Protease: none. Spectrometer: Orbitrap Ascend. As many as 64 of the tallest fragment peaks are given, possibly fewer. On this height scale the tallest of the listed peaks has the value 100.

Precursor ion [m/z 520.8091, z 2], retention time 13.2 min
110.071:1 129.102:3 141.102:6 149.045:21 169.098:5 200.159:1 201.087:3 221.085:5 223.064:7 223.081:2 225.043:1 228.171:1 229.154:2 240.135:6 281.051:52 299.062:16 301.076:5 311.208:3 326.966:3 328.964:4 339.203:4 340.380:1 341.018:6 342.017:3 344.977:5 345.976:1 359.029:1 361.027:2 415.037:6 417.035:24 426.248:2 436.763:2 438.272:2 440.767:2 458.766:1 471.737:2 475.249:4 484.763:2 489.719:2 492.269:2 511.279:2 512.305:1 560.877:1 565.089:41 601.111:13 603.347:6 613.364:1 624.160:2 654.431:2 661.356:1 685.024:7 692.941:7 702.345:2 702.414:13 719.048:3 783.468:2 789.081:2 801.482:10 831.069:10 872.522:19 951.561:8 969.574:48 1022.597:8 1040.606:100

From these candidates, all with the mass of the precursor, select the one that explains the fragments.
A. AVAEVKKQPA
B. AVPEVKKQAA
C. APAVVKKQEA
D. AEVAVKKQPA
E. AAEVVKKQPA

It is C, APAVVKKQEA.

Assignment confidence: almost certain, 99%
Peak identities:
141.10	a2
169.10	b2
201.09	y2-H2O
240.14	b3
311.21	a4
339.20	b4
436.76	y8++
438.27	b5
475.25	y4
603.35	y5
702.41	y6
783.47	y7-H2O
801.48	y7
872.52	y8
951.56	b9
969.57	y9
1040.61	p